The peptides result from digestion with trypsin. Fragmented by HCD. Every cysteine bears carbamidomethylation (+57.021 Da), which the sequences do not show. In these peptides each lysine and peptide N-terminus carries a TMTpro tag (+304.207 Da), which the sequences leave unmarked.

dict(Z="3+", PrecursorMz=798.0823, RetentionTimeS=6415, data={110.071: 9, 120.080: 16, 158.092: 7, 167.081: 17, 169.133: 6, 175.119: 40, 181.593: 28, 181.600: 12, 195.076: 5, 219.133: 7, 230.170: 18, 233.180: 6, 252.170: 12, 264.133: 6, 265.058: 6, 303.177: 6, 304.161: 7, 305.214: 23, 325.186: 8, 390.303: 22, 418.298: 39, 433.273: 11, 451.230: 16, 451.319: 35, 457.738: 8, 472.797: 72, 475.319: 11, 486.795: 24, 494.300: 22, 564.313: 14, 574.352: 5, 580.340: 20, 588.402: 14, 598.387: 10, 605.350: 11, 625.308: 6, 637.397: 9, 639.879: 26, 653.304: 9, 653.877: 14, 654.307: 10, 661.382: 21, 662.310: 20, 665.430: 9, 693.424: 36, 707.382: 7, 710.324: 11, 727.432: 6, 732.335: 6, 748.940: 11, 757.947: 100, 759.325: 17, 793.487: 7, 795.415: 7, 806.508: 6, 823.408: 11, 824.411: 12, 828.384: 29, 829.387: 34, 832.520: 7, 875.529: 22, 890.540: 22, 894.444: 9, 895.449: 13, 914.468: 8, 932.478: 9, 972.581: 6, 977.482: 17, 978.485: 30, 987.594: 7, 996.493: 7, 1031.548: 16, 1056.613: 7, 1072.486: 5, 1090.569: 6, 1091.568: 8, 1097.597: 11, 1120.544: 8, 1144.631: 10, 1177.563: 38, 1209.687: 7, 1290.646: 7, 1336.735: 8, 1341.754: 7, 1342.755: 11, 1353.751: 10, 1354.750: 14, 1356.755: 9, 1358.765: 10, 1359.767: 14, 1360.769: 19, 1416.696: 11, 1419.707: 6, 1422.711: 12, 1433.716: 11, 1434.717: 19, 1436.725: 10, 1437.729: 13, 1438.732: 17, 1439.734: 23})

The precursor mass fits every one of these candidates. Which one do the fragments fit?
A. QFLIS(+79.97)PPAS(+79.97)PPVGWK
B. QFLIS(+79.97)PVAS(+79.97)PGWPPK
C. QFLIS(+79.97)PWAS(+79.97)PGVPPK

Candidate A, QFLIS(+79.97)PPAS(+79.97)PPVGWK.

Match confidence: near certain
Fragment ions: 120.080 immonium F, 305.214 cleaved tag, 433.273 b1, 451.319 y1, 494.300 y6++, 580.340 b2, 637.397 y2, 661.382 y10-H3PO4++, 665.430 a3, 693.424 b3, 793.487 y4, 806.508 b4, 875.529 b5-H3PO4, 890.540 y5, 972.581 b6-H3PO4, 987.594 y6, 1056.613 y7-H3PO4